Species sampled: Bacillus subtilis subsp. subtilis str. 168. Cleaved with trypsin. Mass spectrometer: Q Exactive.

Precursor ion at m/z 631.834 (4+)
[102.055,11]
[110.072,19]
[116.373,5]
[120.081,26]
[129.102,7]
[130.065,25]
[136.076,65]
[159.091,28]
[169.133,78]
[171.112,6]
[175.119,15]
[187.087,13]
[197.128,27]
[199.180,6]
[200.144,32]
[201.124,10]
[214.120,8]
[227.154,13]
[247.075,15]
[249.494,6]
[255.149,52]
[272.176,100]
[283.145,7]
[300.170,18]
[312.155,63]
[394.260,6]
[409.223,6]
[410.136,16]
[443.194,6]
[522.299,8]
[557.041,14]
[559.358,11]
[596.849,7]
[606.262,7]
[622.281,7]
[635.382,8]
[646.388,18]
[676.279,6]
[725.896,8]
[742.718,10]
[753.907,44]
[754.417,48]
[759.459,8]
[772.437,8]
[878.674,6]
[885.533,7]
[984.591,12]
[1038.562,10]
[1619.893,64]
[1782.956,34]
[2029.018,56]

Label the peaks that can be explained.
| m/z | ion |
|---|---|
| 175.119 | y1 +R |
| 409.223 | y3 +YA |
| 522.299 | y4 +L |
| 635.382 | y5 +L |
| 772.437 | y6 +H |
| 885.533 | y7 +L |
| 984.591 | y8 +V |
| 596.849 | y10++ +HA |
| 753.907 | y14++ |
| 1619.893 | y15 +I |
| 1782.956 | y16 +Y |
| 2029.018 | y18 +DM |
| 557.041 | y20++++ +PV |
| 300.170 | b2 +WL |
| 272.176 | a2 |
| 169.133 | int PV-CO |
| 171.112 | int IG |
| 197.128 | int PV |
| 247.075 | int DM |
| 312.155 | int PVD |
| 410.136 | int DMY |
| 443.194 | int PVDM |
| 102.055 | imm E |
| 110.072 | imm H |
| 136.076 | imm Y |
| 159.091 | imm W |

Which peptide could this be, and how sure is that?
WLPVDMYIGGAEHAVLHLLYAR
How sure: almost certain, 99%
Close rivals: nothing close